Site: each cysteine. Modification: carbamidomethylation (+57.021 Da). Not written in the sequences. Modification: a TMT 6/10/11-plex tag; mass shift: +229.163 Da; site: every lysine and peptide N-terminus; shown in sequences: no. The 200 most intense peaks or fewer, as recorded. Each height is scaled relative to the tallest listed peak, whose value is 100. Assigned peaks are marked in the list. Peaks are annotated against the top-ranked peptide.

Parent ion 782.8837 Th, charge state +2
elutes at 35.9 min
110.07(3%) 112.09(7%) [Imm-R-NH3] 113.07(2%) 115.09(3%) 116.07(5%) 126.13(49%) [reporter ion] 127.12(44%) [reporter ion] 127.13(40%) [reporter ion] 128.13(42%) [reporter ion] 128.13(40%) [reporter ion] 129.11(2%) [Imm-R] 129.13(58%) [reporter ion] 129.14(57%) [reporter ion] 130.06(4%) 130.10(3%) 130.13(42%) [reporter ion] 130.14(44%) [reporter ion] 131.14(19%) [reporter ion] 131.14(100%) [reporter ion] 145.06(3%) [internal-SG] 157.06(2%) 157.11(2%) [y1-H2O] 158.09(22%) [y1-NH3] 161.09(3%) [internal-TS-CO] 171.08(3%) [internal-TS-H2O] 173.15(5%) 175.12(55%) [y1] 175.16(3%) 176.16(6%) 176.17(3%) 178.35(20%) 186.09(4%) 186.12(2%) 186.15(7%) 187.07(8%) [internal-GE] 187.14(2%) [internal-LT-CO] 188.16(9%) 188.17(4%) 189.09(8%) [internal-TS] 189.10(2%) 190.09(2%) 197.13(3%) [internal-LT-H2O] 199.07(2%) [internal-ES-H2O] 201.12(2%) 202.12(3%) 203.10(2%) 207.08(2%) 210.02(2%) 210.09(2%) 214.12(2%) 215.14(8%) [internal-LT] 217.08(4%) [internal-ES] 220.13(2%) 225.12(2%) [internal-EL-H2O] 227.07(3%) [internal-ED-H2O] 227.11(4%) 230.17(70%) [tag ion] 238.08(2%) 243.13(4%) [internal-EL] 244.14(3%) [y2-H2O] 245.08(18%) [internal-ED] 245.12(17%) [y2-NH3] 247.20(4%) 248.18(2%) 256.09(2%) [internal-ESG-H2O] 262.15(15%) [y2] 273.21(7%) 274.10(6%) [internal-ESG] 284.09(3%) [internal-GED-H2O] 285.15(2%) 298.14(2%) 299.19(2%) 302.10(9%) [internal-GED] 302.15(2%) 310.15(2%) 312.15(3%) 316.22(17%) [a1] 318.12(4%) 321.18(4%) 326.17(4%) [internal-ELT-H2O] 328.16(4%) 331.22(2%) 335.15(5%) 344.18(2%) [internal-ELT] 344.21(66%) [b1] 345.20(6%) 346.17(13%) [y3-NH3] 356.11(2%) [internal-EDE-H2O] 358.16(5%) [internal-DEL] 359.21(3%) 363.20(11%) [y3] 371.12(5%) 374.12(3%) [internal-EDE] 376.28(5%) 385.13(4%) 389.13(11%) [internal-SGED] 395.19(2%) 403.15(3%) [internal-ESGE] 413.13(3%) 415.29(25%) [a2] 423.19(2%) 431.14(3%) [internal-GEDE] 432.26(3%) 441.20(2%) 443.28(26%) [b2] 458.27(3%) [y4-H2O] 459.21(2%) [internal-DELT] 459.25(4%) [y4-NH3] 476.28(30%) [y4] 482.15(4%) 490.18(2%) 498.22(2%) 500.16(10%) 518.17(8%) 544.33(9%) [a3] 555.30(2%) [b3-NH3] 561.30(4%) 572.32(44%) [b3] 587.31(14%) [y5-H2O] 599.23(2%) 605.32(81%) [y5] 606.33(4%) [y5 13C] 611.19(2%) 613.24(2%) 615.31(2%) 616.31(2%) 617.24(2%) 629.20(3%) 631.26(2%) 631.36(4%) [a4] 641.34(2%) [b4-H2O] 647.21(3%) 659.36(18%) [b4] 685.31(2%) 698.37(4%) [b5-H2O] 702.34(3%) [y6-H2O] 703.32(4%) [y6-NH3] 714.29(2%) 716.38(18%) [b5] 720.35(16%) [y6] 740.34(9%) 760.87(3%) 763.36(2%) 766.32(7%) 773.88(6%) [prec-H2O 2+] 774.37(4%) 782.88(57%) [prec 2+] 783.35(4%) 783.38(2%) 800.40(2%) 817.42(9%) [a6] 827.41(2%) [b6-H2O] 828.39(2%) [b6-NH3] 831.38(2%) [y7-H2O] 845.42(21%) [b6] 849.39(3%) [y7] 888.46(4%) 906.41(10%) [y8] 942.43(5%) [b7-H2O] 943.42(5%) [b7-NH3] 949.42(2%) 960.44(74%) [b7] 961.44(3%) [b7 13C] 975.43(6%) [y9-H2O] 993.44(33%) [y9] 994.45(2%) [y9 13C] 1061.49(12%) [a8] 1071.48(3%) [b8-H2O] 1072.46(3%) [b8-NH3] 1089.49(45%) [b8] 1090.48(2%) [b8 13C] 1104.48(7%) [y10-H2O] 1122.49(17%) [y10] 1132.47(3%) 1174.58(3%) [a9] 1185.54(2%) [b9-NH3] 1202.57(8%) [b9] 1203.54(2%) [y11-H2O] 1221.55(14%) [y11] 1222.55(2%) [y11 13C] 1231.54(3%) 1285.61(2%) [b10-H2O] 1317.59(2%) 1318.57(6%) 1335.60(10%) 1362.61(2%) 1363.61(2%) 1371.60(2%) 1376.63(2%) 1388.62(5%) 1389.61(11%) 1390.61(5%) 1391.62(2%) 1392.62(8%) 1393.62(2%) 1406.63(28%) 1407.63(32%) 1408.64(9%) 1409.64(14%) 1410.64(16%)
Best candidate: NVESGEDELTSR (99%)
Mods: only the fixed ones
Chemical formula: C60[13C]4H106N17[15N]O27
Calculated monoisotopic mass: 1563.7579 Da
Share of listed intensity explained: 78%
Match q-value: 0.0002
Order taken from the database: none

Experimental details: The study covers Homo sapiens and Mus musculus. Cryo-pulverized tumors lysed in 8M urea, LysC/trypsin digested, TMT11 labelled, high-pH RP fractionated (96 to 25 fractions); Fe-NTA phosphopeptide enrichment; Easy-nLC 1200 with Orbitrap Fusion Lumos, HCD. Experimental condition: material: patient-derived xenograft tumor; clinical group: ER-positive breast cancer; fraction: 04. Cleavage enzyme: trypsin. Ions fragmented via HCD.